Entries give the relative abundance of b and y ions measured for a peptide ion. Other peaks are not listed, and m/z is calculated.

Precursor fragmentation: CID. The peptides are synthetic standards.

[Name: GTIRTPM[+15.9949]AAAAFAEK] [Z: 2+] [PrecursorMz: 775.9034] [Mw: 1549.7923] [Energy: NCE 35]
|peak_mz|Rel. Int.|Annotation|
|:-:|:-:|:-:|
|272.160|39|b3+|
|276.155|104|y2+|
|347.193|246|y3+|
|387.202|13|b7++|
|389.708|117|y8++|
|422.721|26|b8++|
|428.262|91|b4+|
|458.239|130|b9++|
|463.226|26|y9++|
|494.261|298|y4+|
|529.309|324|b5+|
|562.276|39|y11++|
|565.298|221|y5+|
|602.811|208|b12++|
|626.362|52|b6+|
|636.335|195|y6+|
|638.329|156|b13++|
|640.327|39|y12++|
|696.869|78|y13++|
|702.851|65|b14++|
|707.372|52|y7+|
|747.393|999|y14++|
|844.435|91|b8+|
|915.472|130|b9+|
|925.445|26|y9+|
|986.509|298|b10+|
|1022.498|169|y10+|
|1057.546|493|b11+|
|1123.545|104|y11+|
|1204.614|337|b12+|
|1275.651|324|b13+|
|1279.646|26|y12+|
|1404.694|324|b14+|
//

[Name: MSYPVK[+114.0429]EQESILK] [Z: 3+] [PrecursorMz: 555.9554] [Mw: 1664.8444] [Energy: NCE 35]
|peak_mz|Rel. Int.|Annotation|
|:-:|:-:|:-:|
|219.080|90|b2+|
|230.660|10|y4++|
|260.197|40|y2+|
|359.211|20|y6++|
|373.281|30|y3+|
|382.143|80|b3+|
|410.705|40|b6++|
|423.732|30|y7++|
|460.313|150|y4+|
|475.226|30|b7++|
|479.196|20|b4+|
|539.255|40|b8++|
|544.801|220|y8++|
|578.264|80|b5+|
|589.356|130|y5+|
|594.335|30|y9++|
|603.777|20|b9++|
|642.862|999|y10++|
|647.293|10|b10++|
|703.835|30|b11++|
|717.414|120|y6+|
|724.393|729|y11++|
|760.377|40|b12++|
|767.909|779|y12++|
|820.402|20|b6+|
|846.457|100|y7+|
|1088.595|10|y8+|
//

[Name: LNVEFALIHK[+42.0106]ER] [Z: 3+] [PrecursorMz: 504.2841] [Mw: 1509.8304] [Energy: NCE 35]
|peak_mz|Rel. Int.|Annotation|
|:-:|:-:|:-:|
|228.134|180|b2+|
|306.167|10|y4++|
|327.203|50|b3+|
|362.709|10|y5++|
|419.251|30|y6++|
|454.769|100|y7++|
|456.245|20|b4+|
|474.267|10|y3+|
|528.303|440|y8++|
|592.825|480|y9++|
|611.326|40|y4+|
|642.359|999|y10++|
|699.380|210|y11++|
//